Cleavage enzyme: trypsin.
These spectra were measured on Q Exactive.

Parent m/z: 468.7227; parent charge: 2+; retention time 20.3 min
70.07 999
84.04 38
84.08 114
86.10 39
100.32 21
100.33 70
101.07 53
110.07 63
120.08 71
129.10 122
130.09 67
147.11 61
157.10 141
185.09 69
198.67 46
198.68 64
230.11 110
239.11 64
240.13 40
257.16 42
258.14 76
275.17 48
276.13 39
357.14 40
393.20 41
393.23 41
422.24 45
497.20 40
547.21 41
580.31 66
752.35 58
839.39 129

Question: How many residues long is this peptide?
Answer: It has 9 residues.

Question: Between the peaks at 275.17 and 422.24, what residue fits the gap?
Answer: The gap amounts to 147.07; the matching residue is phenylalanine (F) at residue mass 147.07.

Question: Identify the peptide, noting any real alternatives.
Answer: PSGDGTFQK, 0.99

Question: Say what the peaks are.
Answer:
- Imm-P, 70.07
- a2, 157.10
- y8, 839.39
- y1-H2O, 129.10
- Imm-K-NH3, 84.08
- y2-NH3, 258.14
- Imm-F, 120.08
- b2, 185.09
- y1-NH3, 130.09
- y5, 580.31
- y1, 147.11
- y7, 752.35
- Imm-Q, 101.07
- y2, 275.17
- y3, 422.24
- y2-H2O, 257.16
- b6-H2O, 497.20
- b4, 357.14
- internal FQ, 276.13
- Imm-Q-NH3, 84.04

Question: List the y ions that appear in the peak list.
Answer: y1, y2, y3, y5, y7 and y8.

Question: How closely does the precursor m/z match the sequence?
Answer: Theoretical m/z = 468.7247, thus error = -4.3 ppm.

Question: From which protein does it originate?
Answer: BOLA class I histocompatibility antigen, alpha chain BL3-6 (P13752), residues 256 to 264 (shared; other genes: 77).